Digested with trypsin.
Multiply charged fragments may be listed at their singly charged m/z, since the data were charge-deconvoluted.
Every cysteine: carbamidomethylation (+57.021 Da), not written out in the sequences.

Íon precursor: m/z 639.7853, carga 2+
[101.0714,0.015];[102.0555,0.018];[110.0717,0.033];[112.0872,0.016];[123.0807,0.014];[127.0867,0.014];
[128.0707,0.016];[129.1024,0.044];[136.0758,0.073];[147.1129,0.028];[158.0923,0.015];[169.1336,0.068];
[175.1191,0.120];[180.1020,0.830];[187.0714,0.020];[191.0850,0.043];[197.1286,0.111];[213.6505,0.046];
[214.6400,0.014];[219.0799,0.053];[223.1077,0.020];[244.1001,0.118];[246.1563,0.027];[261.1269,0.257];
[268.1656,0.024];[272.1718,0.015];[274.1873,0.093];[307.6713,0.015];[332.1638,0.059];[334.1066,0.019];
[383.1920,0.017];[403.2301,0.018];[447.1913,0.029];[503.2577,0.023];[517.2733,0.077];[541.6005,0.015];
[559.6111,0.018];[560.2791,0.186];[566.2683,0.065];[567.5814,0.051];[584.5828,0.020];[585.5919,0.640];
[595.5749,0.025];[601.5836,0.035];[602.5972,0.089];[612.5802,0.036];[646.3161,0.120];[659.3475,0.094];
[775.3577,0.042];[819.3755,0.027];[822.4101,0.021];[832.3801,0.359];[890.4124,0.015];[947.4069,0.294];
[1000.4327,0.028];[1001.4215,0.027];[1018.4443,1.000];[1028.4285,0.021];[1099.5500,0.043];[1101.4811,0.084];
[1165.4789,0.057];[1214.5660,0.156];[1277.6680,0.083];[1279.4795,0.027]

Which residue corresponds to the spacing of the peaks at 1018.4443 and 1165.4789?
They sit 147.0346 apart, and that matches methionine (M) with oxidation (residue mass 147.0354).

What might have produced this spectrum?
LM[Oxidation]ADGEENEVR
Reliability: firm

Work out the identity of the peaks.
175.1191 is y1, 274.1873 is y2, 403.2301 is y3, 517.2733 is y4, 646.3161 is y5, 775.3577 is y6, 832.3801 is y7, 947.4069 is y8, 1018.4443 is y9, 1165.4789 is y10, 261.1269 is b2, 332.1638 is b3, 447.1913 is b4, 158.0923 is y1-NH3, 1000.4327 is y9-H2O, 1001.4215 is y9-NH3, 1101.4811 is y10-CH4SO, 197.1286 is b2-CH4SO, 268.1656 is b3-CH4SO, 383.1920 is b4-CH4SO, 187.0714 is AD internal, 191.0850 is M[Oxidation]A-CO internal, 219.0799 is M[Oxidation]A internal, 334.1066 is M[Oxidation]AD internal, 102.0555 is immonium E, 112.0872 is immonium R-NH3